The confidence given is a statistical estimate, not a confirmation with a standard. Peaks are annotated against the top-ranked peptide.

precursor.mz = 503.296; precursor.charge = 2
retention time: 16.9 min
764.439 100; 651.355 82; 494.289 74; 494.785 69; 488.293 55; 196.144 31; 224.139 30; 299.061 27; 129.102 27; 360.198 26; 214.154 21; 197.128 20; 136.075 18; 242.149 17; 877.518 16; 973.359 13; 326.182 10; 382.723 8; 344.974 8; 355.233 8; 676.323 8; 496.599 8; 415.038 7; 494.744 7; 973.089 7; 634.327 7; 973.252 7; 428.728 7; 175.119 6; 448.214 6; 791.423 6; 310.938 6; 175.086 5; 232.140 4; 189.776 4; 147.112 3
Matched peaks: 175.119 y1 +R | 232.140 y2 +G | 360.198 y3 +Q | 488.293 y4 +K | 651.355 y5 +Y | 326.182 y5++ | 764.439 y6 +L | 382.723 y6++ | 877.518 y7 +L | 242.149 b2 +QL | 355.233 b3 +L | 634.327 y5-NH3 | 224.139 b2-H2O | 214.154 a2 | 494.289 prec-H2O++ | 494.785 prec-NH3++ | 136.075 Y immonium
Proposed sequence: QLLYKQGR 99%
Molecular formula: C45H76N14O12 | Share of listed intensity explained: 73% | Backbone bonds with an ion: 7 of 7 | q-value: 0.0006

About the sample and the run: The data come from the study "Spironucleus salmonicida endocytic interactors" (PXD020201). The sample originates from Spironucleus salmonicida. The study looks at the endocytic system of Giardia lamblia and related metamonads, including clathrin heavy chain (CHC) and light chain across lineages. For Spironucleus salmonicida, HA-tagged CHC interactors were identified by native (non-cross-linked) co-immunoprecipitation, with co-IPs from non-transgenic wild-type parasites as controls. Sample details: extract: native anti-HA co-immunoprecipitation eluate. Protease for the digest: trypsin. Analysis was carried out on Orbitrap Fusion Lumos.